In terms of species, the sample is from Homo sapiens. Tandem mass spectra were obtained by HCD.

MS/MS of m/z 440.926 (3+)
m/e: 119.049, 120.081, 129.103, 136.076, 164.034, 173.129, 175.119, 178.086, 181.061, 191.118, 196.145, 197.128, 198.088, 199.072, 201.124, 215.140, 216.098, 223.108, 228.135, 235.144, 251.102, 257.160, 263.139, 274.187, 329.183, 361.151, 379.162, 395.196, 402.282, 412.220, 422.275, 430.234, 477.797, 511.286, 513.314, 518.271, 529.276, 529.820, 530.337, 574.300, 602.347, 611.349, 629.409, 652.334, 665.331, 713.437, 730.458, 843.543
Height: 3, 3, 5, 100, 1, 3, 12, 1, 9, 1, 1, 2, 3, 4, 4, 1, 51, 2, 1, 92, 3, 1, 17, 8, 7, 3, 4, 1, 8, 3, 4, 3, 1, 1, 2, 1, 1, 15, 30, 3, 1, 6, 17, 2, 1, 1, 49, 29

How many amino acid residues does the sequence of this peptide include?
12 residues in total.

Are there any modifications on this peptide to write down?
The answer is no.

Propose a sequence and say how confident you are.
VYSQITVQKAAL
Confidence in the match: 0.90

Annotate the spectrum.
136.076 imm(Y) | 228.135 internal VQ | 235.144 a2 | 257.160 y5-NH3^2+ | 263.139 b2 | 402.282 y4 | 422.275 y8^2+ | 430.234 internal SQIT | 477.797 y9-NH3^2+ | 513.314 y5-NH3 | 529.820 y10^2+ | 530.337 y5 | 574.300 b5-NH3 | 602.347 y11-H2O^2+ | 611.349 y11^2+ | 629.409 y6 | 713.437 y7-NH3 | 730.458 y7 | 843.543 y8